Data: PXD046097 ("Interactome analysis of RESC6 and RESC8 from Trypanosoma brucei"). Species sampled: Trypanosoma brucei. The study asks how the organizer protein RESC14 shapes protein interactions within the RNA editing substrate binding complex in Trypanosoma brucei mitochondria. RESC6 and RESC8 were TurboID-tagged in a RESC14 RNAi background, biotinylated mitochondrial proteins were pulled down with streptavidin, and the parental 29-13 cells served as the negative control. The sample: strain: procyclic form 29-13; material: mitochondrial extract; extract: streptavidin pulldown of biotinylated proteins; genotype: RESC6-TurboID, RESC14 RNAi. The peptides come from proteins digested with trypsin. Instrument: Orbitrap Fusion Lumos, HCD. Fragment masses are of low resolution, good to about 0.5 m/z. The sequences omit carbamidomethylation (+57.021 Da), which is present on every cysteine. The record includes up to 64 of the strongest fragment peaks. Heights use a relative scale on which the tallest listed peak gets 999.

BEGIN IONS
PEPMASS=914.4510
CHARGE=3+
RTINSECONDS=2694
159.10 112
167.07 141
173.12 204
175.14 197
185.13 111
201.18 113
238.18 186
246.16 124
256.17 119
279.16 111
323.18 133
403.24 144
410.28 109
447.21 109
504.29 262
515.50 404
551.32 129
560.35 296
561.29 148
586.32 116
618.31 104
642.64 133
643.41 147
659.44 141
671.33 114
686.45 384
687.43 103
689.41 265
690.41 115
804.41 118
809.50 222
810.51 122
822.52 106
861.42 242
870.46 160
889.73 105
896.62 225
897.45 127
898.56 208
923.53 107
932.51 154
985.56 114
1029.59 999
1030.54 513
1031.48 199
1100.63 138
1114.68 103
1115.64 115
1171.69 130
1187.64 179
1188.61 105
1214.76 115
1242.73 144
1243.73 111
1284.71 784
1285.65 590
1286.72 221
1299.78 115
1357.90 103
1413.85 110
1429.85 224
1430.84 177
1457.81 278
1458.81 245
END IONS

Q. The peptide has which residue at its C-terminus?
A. R, that is, arginine.

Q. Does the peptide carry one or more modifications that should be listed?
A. None to report.

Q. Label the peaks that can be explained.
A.
175.14,y1
403.24,y3
504.29,y4
618.31,y5
689.41,y6
804.41,y7
861.42,y8
932.51,y9
1029.59,y10
515.50,y10^2
1100.63,y11
1187.64,y12
1284.71,y13
201.18,b2
898.56,b8
985.56,b9
1114.68,b10
1171.69,b11
586.32,b11^2
1242.73,b12
1299.78,b13
1457.81,b15
896.62,b19-H2O^2
173.12,a2
1214.76,a12
690.41,y6 13C
1030.54,y10 13C
1188.61,y12 13C
1243.73,b12 13C
1285.65,y13 13C
1458.81,b15 13C

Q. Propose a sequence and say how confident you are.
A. SIFRPPTVSEGAGGTPSAPAGDANTPMR
Assignment confidence: very high, 99%
Next best: none in contention

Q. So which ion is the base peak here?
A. Identity of m/z 1029.59: y10 - the last 10 residues (PAGDANTPMR), charge 1+.

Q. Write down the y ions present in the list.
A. y1, y3, y4, y5, y6, y7, y8, y9, y10, y11, y12 and y13.

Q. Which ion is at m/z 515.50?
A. mz=515.50; ion=y10^2; description=the last 10 residues (PAGDANTPMR), charge 2+